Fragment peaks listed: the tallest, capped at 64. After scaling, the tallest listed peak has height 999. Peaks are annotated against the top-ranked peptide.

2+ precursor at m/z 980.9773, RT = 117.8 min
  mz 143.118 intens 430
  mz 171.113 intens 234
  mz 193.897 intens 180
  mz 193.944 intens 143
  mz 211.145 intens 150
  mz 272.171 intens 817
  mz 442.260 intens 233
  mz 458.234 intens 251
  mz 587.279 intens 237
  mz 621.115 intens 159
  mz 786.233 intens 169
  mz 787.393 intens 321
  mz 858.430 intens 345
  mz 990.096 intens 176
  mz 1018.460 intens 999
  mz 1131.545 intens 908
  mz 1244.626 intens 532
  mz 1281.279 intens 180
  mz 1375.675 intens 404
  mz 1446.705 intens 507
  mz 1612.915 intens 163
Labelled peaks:
- y2, 272.171
- y4, 458.234
- y5, 587.279
- y7, 787.393
- y8, 858.430
- y9, 1018.460
- y10, 1131.545
- y11, 1244.626
- y12, 1375.675
- y13, 1446.705
- b2, 171.113
- a2, 143.118
ID: GIESQAMLLC(+57.02)ASIEGEPR
Match confidence: very strong, 99%
Modified residues: carbamidomethylation on C10
Molecular formula: C81H137N23O29S2
Theoretical neutral mass: 1959.9394 Da
Precursor error: +0.3 ppm
Intensity explained: 79%
Observed mass: 1959.940 Da

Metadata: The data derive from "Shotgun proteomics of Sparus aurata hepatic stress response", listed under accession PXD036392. The material is from Sparus aurata. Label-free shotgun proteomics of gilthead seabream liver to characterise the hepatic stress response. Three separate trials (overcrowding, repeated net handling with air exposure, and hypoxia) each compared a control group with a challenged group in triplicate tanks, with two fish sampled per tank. Conditions of this sample: material: liver; trial: net handling; time: 45 days. Protease: trypsin. Which instrument? Q Exactive.